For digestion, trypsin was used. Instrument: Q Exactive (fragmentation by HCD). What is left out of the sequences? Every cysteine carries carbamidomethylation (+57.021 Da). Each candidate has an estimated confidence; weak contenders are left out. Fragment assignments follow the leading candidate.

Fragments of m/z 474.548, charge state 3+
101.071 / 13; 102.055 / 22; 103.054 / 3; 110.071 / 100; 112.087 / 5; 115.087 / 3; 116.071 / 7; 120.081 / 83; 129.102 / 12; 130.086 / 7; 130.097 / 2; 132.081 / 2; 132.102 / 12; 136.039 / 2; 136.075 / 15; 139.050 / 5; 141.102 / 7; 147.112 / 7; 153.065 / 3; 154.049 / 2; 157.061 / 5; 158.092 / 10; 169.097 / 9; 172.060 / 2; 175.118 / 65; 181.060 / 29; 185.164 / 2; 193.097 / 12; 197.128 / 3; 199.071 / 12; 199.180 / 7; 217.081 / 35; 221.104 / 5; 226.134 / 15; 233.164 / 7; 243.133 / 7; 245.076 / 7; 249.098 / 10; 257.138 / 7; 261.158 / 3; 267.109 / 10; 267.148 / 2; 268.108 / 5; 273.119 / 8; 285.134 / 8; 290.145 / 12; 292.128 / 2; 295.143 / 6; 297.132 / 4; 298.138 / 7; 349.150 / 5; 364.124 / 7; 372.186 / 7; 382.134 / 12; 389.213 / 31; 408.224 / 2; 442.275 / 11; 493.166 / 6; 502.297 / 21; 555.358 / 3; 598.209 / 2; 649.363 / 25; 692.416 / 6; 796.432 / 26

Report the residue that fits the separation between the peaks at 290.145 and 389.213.
For a gap of 99.068, the match is valine (V), with residue mass 99.068.

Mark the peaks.
102.055: imm. E, 110.071: imm. H, 112.087: imm. R-NH3, 120.081: imm. F, 158.092: y1-NH3, 175.118: y1, 217.081: a2, 233.164: int. FI-CO, 245.076: b2, 249.098: int. EH-H2O, 257.138: int. HF-CO, 261.158: int. FI, 267.109: int. EH, 267.148: int. FF-CO, 273.119: y2-NH3, 285.134: int. HF, 290.145: y2, 295.143: int. FF, 364.124: int. DEH-H2O, 372.186: y3-NH3, 382.134: int. DEH, 389.213: y3, 408.224: int. FFI, 502.297: y4, 649.363: y5, 796.432: y6

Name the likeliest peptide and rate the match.
DEDEHFFIVDR (0.99)

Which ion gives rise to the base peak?
m/z 110.071 is due to imm. H, that is, the immonium ion of histidine.

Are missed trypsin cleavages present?
None present.

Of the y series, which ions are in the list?
y1, y2, y3, y4, y5 and y6.